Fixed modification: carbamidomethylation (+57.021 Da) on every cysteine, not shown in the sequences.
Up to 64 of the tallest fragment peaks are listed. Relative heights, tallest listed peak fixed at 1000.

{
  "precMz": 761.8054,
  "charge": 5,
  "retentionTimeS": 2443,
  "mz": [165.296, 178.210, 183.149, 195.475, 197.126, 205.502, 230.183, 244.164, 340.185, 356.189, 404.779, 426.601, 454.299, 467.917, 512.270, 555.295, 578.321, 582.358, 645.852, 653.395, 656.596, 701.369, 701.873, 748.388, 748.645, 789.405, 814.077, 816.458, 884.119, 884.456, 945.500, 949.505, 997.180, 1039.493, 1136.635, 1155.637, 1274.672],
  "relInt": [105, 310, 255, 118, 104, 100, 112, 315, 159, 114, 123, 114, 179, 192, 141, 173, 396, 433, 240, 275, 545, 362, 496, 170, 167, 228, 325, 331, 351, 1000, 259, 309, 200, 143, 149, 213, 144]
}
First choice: RLPHGAYVELHQPLGPVDEHGHPIPLEYAGAPLPK
ID confidence: probable, 90%
Formula: C176H266N48O47; Precursor error: +0.2 ppm; Bonds covered: 10 of 34; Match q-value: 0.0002; Neutral mass: 3803.991 Da; Order not fixed by the main ion series: R1-E9, L10-Q12, P13-H22, P23-I24, P25-L26, G30-A31, P32-L33, P34-K35
Peaks accounted for: internal PV = 197.126; y2 = 244.164; internal PLE = 340.185; y4 = 454.299; b12(3+) = 467.917; b9(2+) = 512.270; y11(2+) = 578.321; y6 = 582.358; y7 = 653.395; b12(2+) = 701.369; b12(2+) 13C = 701.873; b22(3+) = 814.077; y8 = 816.458; b24(3+) = 884.119; b24(3+) 13C = 884.456; y9 = 945.500; b27(3+) = 997.180; y11 = 1155.637

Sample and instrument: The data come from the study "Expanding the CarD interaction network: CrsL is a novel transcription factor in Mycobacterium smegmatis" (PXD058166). The sample was prepared from Mycolicibacterium smegmatis. Sample conditions: material: cells; genotype: wild type (untagged); time: stationary phase (24 h); medium: Middlebrook 7H9 with 0.2% glycerol and 0.05% Tween 80; extract: anti-FLAG immunoprecipitation eluate. Proteins were digested with trypsin. Run on Orbitrap Fusion Lumos, fragmented with HCD.